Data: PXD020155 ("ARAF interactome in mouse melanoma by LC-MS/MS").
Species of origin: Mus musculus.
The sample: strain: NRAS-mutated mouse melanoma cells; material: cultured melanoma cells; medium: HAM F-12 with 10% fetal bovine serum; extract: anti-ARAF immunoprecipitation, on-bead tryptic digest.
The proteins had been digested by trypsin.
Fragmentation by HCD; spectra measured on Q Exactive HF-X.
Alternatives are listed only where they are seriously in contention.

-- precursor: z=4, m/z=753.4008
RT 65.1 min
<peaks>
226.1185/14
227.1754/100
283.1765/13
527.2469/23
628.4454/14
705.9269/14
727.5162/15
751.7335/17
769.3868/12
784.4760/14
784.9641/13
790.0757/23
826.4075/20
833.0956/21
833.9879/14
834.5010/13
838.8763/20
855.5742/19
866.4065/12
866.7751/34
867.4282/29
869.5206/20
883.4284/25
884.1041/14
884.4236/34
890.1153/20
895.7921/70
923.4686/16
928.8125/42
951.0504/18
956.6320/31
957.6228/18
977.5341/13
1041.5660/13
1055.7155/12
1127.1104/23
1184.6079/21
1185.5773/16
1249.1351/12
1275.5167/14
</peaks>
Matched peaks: 227.1754 -> b2; 628.4454 -> y5; 705.9269 -> y12(2+); 727.5162 -> y6; 751.7335 -> y20(3+); 790.0757 -> y21(3+); 833.0956 -> y22(3+); 855.5742 -> y7; 866.7751 -> y23(3+); 895.7921 -> y24(3+); 928.8125 -> y25(3+); 956.6320 -> y8; 1041.5660 -> y18(2+); 1127.1104 -> y20(2+); 1184.6079 -> y21(2+); 1249.1351 -> y22(2+)
Peptide candidates:
#1 LLVSTEDGNENSRANPEEVTQVVRIIK, probability 90%
Mods: none
Elemental formula: C127H216N38O46
Precursor error: +0.3 ppm
Share of listed intensity explained: 53%
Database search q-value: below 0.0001
Measured neutral mass: 3009.574 Da